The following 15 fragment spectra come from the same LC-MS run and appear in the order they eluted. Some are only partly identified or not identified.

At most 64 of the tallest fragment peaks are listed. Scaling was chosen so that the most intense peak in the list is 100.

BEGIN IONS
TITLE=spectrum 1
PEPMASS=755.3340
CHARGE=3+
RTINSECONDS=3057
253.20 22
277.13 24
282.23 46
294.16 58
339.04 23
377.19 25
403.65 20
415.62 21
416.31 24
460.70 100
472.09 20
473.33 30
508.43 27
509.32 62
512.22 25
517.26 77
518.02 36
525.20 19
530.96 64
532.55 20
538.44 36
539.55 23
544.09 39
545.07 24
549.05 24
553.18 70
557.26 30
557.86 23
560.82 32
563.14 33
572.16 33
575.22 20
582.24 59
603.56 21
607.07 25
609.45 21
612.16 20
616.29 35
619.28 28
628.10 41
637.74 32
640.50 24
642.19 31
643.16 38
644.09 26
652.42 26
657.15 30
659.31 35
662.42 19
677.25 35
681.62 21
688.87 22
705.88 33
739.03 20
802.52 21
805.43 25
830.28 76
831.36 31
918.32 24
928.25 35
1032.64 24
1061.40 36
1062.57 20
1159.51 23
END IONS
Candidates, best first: {"HRPGDIENNAGSS[Phospho]PDSATTEK at M+1": "40%", "HRPGDIENNAGSSPDS[Phospho]ATTEK at M+1": "20%", "HRPGDIENNAGSSPDSAT[Phospho]TEK at M+1": "15%", "HRPGDIENNAGSSPDSATT[Phospho]EK at M+1": "10%"}
Fragment assignments, assuming the first: y3+ 377.19 | y5+ 549.05 | y11+ 1159.51 | b2+ 294.16 | b5+ 563.14 | b5++ 282.23 | b7+ 805.43 | b9++ 517.26 | b10++ 553.18 | y6-NH3+ 619.28 | b2-NH3+ 277.13 | y9++ or b9-H2O++ 508.43 | b13-H3PO4++ or b6-NH3+ 659.31

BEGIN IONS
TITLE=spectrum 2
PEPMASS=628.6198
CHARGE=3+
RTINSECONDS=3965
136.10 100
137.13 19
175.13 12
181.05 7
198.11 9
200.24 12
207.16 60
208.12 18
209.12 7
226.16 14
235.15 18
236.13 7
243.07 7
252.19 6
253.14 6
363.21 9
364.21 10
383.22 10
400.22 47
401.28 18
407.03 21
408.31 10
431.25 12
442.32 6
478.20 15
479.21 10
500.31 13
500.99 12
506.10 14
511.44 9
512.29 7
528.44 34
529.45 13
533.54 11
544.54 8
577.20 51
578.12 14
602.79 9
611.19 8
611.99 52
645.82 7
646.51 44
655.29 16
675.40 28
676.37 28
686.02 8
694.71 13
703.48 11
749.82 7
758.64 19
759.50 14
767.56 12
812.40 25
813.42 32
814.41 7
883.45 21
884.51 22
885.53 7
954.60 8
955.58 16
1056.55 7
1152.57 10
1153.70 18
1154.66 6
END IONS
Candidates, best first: {"YAQNSS[Phospho]PTAAHFQPQR at M+1": "90%", "YAQNS[Phospho]SPTAAHFQPQR at M+1": "5%"}
Mods: phosphorylation on S6
Share of listed intensity explained: 45%
Fragment assignments, assuming the first: y1+ 175.13 | y3+ 400.22 | y5+ 675.40 | y6+ 812.40 | y6++ 407.03 | y7+ 883.45 | y7++ 442.32 | y8+ 954.60 | y8++ 478.20 | y10+ 1152.57 | y10++ 577.20 | b2+ 235.15 | b3+ 363.21 | b9++ 500.99 | y3-NH3+ 383.22 | a2+ 207.16 | y9++ or y4+ 528.44 | immonium Y 136.10 | y3+ iso1 401.28

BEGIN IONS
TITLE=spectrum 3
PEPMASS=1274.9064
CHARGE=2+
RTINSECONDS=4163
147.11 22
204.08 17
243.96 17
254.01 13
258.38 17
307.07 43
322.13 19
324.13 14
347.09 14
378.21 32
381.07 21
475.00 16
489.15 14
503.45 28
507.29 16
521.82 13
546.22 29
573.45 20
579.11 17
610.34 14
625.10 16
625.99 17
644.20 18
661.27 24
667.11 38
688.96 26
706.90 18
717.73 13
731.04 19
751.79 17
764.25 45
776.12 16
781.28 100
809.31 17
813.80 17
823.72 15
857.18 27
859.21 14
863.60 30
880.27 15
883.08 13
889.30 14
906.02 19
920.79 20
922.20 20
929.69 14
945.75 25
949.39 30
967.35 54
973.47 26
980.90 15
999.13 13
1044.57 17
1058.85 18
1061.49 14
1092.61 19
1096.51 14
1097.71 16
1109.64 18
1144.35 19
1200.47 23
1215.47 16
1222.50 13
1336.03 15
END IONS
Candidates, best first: {"ENNNGS[Phospho]DDES[Phospho]DDESVNC[Carbamidomethyl]EAC[Carbamidomethyl]K at M+1": "90%"}
Mods: phosphorylation on S6, phosphorylation on S10, carbamidomethylation on C17 and carbamidomethylation on C20
Share of listed intensity explained: 32%
Fragment assignments: y1+ 147.11 | y2+ 307.07 | y3+ 378.21 | y4+ 507.29 | y5+ 667.11 | y6+ 781.28 | y7+ 880.27 | y8+ 967.35 | y9+ 1096.51 | b2+ 243.96 | y4-H2O+ 489.15 | y6-NH3+ 764.25 | y8-H2O+ 949.39

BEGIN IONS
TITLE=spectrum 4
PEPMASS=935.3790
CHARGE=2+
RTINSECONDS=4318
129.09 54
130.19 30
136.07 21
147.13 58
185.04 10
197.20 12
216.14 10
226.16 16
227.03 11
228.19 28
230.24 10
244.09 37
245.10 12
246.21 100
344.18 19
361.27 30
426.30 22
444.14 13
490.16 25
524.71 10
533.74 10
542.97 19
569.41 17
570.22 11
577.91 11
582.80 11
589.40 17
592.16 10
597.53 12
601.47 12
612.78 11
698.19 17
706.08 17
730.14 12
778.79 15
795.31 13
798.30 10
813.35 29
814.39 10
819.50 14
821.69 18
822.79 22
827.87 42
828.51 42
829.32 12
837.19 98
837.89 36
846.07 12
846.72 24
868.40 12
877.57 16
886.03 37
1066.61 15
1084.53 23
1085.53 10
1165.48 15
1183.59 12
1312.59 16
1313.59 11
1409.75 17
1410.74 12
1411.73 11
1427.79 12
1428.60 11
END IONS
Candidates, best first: {"RS[Phospho]SIGSQDSS[Phospho]DVEDVK at M+1": "30%", "RSSIGSQDS[Phospho]S[Phospho]DVEDVK at M+1": "20%", "RS[Phospho]SIGSQDS[Phospho]SDVEDVK at M+1": "20%", "RSSIGS[Phospho]QDSS[Phospho]DVEDVK at M+1": "10%"}
Fragment assignments, assuming the first: y1+ 147.13 | y2+ 246.21 | y3+ 361.27 | y4+ 490.16 | y5+ 589.40 | y10++ 601.47 | y13++ 730.14 | b10+ 1165.48 | y2-H2O+ 228.19 | y3-NH3+ 344.18 | b2-H3PO4+ 226.16 | b4-H3PO4+ 426.30 | b7-H3PO4+ 698.19 | b8-H3PO4+ 813.35 | b13-H3PO4++ 706.08 | a1+ 129.09 | precursor-H3PO4++ 886.03 | b8-H3PO4+ iso1 814.39

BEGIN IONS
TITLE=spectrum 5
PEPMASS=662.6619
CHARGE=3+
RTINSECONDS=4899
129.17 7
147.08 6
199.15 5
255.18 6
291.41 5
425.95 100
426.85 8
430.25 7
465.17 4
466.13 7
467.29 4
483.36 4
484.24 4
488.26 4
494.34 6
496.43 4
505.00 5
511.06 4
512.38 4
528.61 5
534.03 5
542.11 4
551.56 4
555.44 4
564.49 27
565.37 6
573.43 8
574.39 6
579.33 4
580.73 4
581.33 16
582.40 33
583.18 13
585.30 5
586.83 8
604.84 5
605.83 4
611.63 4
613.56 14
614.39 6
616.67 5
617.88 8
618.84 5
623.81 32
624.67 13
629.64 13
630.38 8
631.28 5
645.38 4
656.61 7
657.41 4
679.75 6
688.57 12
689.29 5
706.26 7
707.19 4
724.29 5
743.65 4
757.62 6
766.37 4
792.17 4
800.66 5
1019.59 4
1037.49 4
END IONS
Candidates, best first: {"ESASHET[Phospho]PTDLRPVIPR at M+1": "95%"}
Mods: phosphorylation on T7
Share of listed intensity explained: 52%
Fragment assignments: y5+ 581.33 | y7++ 425.95 | y8++ 483.36 | y10++ 582.40 | y2-NH3+ 255.18 | y5-NH3+ 564.49 | y10-H2O++ 573.43 | y11-H3PO4++ 623.81 | y12-H3PO4++ 688.57 | y16-H2O+++ 613.56 | b2-H2O+ 199.15 | b7-H3PO4+ 724.29 | b10-H3PO4+ 1037.49 | precursor-H3PO4+++ 629.64 | y5-NH3+ iso1 565.37

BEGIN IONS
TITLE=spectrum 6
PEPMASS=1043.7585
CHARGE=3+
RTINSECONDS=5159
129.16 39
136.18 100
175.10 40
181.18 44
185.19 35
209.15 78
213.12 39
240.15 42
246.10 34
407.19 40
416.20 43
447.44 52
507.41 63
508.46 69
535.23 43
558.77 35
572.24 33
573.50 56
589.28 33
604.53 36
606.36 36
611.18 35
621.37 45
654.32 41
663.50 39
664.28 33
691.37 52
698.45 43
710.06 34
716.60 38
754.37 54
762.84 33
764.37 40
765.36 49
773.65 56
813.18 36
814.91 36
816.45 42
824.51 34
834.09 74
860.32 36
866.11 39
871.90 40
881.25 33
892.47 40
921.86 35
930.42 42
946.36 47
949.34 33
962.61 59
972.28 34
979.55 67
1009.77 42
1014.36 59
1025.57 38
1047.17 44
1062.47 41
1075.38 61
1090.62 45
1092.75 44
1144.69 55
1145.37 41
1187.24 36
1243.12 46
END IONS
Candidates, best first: {"AHSTYSDHDMYAQYES[Phospho]PSVDTGAQMEK at M+1": "65%", "AHSTYSDHDMYAQY[Phospho]ESPSVDTGAQMEK at M+1": "15%", "AHSTYSDHDMYAQYESPS[Phospho]VDTGAQMEK at M+1": "10%"}
Fragment assignments, assuming the first: y3+ 407.19 | y4+ 535.23 | y5+ 606.36 | y6+ 663.50 | y7+ 764.37 | b2+ 209.15 | b9+ 1014.36 | b10+ 1145.37 | b10++ 573.50 | b13++ 754.37 | a2+ 181.18 | immonium Y 136.18

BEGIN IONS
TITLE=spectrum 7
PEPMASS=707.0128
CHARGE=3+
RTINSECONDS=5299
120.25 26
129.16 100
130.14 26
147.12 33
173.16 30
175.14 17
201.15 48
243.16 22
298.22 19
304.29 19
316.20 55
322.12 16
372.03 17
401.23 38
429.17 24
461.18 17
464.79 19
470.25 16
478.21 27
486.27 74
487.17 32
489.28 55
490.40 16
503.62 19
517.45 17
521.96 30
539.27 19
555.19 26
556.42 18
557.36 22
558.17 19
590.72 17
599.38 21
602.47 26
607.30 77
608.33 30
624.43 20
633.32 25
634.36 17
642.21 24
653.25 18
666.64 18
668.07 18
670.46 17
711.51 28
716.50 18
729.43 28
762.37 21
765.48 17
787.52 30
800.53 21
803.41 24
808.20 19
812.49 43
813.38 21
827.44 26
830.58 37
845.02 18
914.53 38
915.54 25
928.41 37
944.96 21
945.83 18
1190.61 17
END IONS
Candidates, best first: {"LSDIKLEDFETSSS[Phospho]PNKK at M+1": "95%"}
Mods: phosphorylation on S14
Share of listed intensity explained: 43%
Fragment assignments: y1+ 147.12 | y4+ 486.27 | y5+ 653.25 | y7+ 827.44 | y8+ 928.41 | y8++ 464.79 | b2+ 201.15 | b3+ 316.20 | b4+ 429.17 | b5+ 557.36 | b6+ 670.46 | b8+ 914.53 | b10+ 1190.61 | y1-H2O+ 129.16 | y7-H3PO4+ 729.43 | b3-H2O+ 298.22 | b5-H2O+ 539.27 | a2+ 173.16 | a4+ 401.23 | immonium F 120.25 | y4+ iso1 487.17 | b8+ iso1 915.54

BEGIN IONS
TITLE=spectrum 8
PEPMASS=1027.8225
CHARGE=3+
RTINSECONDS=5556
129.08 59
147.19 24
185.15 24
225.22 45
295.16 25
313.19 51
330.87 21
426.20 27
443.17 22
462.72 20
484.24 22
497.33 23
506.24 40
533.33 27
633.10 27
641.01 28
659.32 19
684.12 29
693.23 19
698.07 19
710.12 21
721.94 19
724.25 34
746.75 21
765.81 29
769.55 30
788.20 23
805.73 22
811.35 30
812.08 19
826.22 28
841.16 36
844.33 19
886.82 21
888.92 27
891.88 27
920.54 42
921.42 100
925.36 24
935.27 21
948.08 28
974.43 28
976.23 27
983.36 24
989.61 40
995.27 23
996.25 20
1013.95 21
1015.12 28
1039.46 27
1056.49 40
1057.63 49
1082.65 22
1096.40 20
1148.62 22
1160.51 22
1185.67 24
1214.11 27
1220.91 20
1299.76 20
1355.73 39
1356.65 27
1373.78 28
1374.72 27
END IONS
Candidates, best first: {"HSQEQNSSSAKPSQIPTVSS[Phospho]PLGFEETK at M+1": "70%", "HSQEQNSSSAKPSQIPTVS[Phospho]SPLGFEETK at M+1": "20%", "HSQEQNSSSAKPSQIPT[Phospho]VSSPLGFEETK at M+1": "5%"}
Fragment assignments, assuming the first: y1+ 147.19 | y4+ 506.24 | y8+ 920.54 | b2+ 225.22 | b6+ 724.25 | b7+ 811.35 | b10+ 1056.49 | b15++ 805.73 | y1-H2O+ 129.08 | y9-H3PO4+ 989.61 | y13-H3PO4+ 1373.78 | y25-H2O++ 1355.73 | b10-NH3+ 1039.46 | precursor-H3PO4+++ 995.27

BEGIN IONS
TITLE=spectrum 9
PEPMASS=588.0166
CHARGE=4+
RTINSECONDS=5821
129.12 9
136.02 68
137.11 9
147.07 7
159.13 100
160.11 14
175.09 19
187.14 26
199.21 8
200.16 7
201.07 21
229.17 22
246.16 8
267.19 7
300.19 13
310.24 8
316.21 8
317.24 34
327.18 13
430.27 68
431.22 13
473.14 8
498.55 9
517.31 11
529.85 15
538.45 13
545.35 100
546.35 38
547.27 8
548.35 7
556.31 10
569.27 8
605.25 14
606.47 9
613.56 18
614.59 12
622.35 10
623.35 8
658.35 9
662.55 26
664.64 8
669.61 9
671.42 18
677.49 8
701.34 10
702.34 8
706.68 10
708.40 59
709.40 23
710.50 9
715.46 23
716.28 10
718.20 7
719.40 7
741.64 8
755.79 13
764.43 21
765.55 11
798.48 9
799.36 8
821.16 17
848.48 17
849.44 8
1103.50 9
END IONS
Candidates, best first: {"SVESDLHEHS[Phospho]PDNLYDLAAR at M+1": "85%", "SVES[Phospho]DLHEHSPDNLYDLAAR at M+1": "15%"}
Mods: phosphorylation on S10
Share of listed intensity explained: 60%
Fragment assignments, assuming the first: y1+ 175.09 | y2+ 246.16 | y3+ 317.24 | y4+ 430.27 | y5+ 545.35 | y6+ 708.40 | b2+ 187.14 | b3+ 316.21 | b13++ 764.43 | b14++ 821.16 | y2-NH3+ 229.17 | y3-NH3+ 300.19 | y12-H3PO4++ 677.49 | b10-H3PO4+ 1103.50 | b13-H3PO4++ 715.46 | b15-H3PO4+++ 569.27 | a2+ 159.13 | immonium Y 136.02 | y4+ iso1 431.22 | y5+ iso1 546.35 | y6+ iso1 709.40

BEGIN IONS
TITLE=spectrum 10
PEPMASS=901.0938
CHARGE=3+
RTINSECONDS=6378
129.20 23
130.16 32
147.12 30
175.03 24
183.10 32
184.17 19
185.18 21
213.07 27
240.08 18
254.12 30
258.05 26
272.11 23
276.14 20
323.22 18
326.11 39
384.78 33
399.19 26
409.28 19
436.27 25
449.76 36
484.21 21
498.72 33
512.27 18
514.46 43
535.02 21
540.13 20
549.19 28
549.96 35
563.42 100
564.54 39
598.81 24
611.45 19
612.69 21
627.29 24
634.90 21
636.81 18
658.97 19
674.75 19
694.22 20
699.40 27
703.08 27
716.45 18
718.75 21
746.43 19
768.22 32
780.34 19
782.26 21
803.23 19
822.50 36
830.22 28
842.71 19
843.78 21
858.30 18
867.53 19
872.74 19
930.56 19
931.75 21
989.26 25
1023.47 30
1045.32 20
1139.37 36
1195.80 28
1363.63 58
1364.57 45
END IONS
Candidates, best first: {"RPS[Phospho]LPHIDEVIPQDSNPANYSDR at M+1": "98%"}
Mods: phosphorylation on S3
Share of listed intensity explained: 39%
Fragment assignments: y1+ 175.03 | y4+ 540.13 | y7+ 822.50 | y9+ 1023.47 | y9++ 512.27 | y12+ 1363.63 | b2+ 254.12 | b6+ 768.22 | b6++ 384.78 | b8++ 498.72 | b9++ 563.42 | b13++ 782.26 | b16+++ 627.29 | y2-H2O+ 272.11 | b3-H3PO4+ 323.22 | b4-H3PO4+ 436.27 | b8-H3PO4++ 449.76 | b9-H3PO4++ 514.46 | a1+ 129.20 | y12+ iso1 1364.57

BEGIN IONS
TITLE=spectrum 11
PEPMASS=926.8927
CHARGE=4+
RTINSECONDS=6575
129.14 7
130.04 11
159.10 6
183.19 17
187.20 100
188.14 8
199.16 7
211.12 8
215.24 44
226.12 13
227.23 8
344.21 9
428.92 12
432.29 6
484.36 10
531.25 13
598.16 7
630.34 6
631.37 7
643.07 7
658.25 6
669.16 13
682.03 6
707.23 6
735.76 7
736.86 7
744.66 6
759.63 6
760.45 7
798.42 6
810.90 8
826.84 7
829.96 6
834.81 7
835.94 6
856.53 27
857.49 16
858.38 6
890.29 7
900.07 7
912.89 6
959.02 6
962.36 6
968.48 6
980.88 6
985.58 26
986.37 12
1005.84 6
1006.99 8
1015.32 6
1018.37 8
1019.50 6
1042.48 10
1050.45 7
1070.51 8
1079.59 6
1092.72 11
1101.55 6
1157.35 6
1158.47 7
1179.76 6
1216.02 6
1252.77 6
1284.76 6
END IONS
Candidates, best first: {"TLEPIPKEENAEEDDES[Phospho]EWS[Phospho]DDEPEVVREK at M+1": "90%"}
Mods: phosphorylation on S17 and phosphorylation on S20
Share of listed intensity explained: 47%
Fragment assignments: y3+ 432.29 | y4+ 531.25 | y5+ 630.34 | y7+ 856.53 | y7++ 428.92 | y8+ 985.58 | b2+ 215.24 | b3+ 344.21 | b14++ 798.42 | y1-H2O+ 129.14 | y1-NH3+ 130.04 | y11-H3PO4+ 1284.76 | y11-H3PO4++ 643.07 | y16-H3PO4++ 1005.84 | a2+ 187.20 | immonium W 159.10 | y7+ iso1 857.49

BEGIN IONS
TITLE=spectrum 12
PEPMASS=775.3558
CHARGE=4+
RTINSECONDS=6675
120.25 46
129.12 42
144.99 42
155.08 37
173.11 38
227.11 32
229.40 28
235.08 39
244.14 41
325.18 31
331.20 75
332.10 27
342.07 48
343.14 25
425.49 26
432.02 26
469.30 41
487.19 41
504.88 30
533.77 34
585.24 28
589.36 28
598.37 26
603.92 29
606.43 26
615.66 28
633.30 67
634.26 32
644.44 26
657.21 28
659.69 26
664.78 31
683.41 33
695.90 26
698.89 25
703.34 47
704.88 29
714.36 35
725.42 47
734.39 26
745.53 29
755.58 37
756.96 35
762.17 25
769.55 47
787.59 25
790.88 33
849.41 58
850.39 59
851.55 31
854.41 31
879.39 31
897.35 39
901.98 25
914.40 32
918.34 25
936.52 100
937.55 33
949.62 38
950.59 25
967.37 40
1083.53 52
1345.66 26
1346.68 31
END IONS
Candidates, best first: {"ATST[Phospho]PGQGKQEPEDFVDFFSSESSKPSK at M+1": "65%", "ATS[Phospho]TPGQGKQEPEDFVDFFSSESSKPSK at M+1": "25%"}
Fragment assignments, assuming the first: y3+ 331.20 | y6+ 633.30 | y8+ 849.41 | y8++ 425.49 | y9+ 936.52 | y10+ 1083.53 | y12+ 1345.66 | y16++ 918.34 | y17++ 967.37 | b2+ 173.11 | y1-H2O+ 129.12 | y14-H2O++ 787.59 | b2-H2O+ 155.08 | b14-H3PO4++ 704.88 | immonium F 120.25 | y6+ iso1 634.26 | y9+ iso1 937.55

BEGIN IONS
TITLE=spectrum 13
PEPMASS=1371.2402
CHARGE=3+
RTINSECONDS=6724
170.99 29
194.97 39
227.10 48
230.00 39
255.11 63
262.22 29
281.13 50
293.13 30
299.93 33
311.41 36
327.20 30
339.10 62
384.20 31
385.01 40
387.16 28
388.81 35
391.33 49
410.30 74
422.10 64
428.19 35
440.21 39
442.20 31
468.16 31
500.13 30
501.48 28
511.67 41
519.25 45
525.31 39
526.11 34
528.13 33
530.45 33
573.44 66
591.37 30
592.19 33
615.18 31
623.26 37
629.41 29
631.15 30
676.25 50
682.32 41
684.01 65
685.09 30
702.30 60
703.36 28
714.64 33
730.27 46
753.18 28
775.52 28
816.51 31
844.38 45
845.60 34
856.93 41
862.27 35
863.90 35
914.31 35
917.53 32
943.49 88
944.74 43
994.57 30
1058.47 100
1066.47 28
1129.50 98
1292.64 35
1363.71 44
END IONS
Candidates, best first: {"TSQEYEPIQWSDESQTNNDS[Phospho]VNDAYADVNTTHESR at M+1": "25%", "TS[Phospho]QEYEPIQWSDESQTNNDSVNDAYADVNTTHESR at M+1": "20%", "TSQEYEPIQWS[Phospho]DESQTNNDSVNDAYADVNTTHESR at M+1": "15%", "TSQEYEPIQWSDES[Phospho]QTNNDSVNDAYADVNTTHESR at M+1": "15%"}
Fragment assignments, assuming the first: y2+ 262.22 | y3+ 391.33 | y4+ 528.13 | y5+ 629.41 | y6+ 730.27 | y7+ 844.38 | y8+ 943.49 | y9+ 1058.47 | y10+ 1129.50 | y11+ 1292.64 | y12+ 1363.71 | b2-H2O+ 170.99 | b4-H2O+ 428.19 | b5-H2O+ 591.37

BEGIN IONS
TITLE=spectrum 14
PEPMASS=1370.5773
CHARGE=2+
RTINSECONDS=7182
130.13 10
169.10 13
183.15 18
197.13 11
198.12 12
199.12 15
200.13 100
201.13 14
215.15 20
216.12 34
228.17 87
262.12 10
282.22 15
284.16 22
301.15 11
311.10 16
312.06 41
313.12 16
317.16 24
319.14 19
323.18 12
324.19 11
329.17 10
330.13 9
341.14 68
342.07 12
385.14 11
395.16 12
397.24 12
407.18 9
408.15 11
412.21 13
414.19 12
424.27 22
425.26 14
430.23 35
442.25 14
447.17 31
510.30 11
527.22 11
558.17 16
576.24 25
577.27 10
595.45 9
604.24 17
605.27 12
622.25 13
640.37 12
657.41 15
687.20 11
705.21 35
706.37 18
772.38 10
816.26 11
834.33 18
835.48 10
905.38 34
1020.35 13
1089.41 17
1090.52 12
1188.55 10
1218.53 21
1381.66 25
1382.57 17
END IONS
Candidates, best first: {"NLLTNTPVDYEYES[Phospho]DAEEEQGDK at M+1": "95%"}
Mods: phosphorylation on S14
Share of listed intensity explained: 50%
Fragment assignments: y2+ 262.12 | y3+ 319.14 | y4+ 447.17 | y5+ 576.24 | y6+ 705.21 | y7+ 834.33 | y8+ 905.38 | y9+ 1020.35 | b2+ 228.17 | b3+ 341.14 | b4+ 442.25 | b6+ 657.41 | y3-H2O+ 301.15 | y10-H3PO4+ 1089.41 | y11-H3PO4+ 1218.53 | b3-H2O+ 323.18 | b4-H2O+ 424.27 | b6-NH3+ 640.37 | a2+ 200.13 | a4+ 414.19 | y5+ iso1 577.27 | y6+ iso1 706.37 | y10-H3PO4+ iso1 1090.52

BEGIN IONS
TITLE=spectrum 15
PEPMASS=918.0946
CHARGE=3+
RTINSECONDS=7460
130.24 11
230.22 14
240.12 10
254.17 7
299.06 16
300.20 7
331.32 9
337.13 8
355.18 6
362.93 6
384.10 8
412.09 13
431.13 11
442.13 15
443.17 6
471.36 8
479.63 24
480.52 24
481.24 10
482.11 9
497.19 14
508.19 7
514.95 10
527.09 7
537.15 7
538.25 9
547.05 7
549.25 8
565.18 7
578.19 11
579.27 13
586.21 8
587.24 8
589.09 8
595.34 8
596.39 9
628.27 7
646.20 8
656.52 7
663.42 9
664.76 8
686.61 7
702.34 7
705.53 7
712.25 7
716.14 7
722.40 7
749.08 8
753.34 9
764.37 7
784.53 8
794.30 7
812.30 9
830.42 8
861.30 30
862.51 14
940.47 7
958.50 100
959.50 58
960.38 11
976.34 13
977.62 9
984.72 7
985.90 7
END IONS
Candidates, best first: {"TQSISFDNT[Phospho]PSSTSFIPPTNSVSEK at M+1": "40%", "TQSISFDNTPSSTS[Phospho]FIPPTNSVSEK at M+1": "15%", "TQSISFDNTPSS[Phospho]TSFIPPTNSVSEK at M+1": "10%", "TQSISFDNTPS[Phospho]STSFIPPTNSVSEK at M+1": "5%"}
Fragment assignments, assuming the first: y5+ 549.25 | y6+ 663.42 | y7+ 764.37 | y8+ 861.30 | y8++ 431.13 | y9+ 958.50 | b2+ 230.22 | y9-H2O+ 940.47 | b3-H2O+ 299.06 | b4-H2O+ 412.09 | b9-H3PO4+ 976.34 | y9+ iso1 959.50

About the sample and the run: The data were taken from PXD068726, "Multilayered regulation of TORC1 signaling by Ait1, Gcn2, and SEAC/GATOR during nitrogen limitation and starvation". The sample was taken from Saccharomyces cerevisiae. The study examines how the TORC1 regulators Ait1, Gcn2 and SEAC/GATOR tune TORC1 signalling in budding yeast as cells shift from glutamine to proline medium and then to complete nitrogen starvation. Phosphoproteomics, with total protein measured from the enrichment flow-through, is compared across mutant strains and nitrogen conditions. Proteolysis: trypsin. Instrument = Orbitrap Fusion Lumos. Fragments were measured at unit resolution, so match them within 0.5 m/z.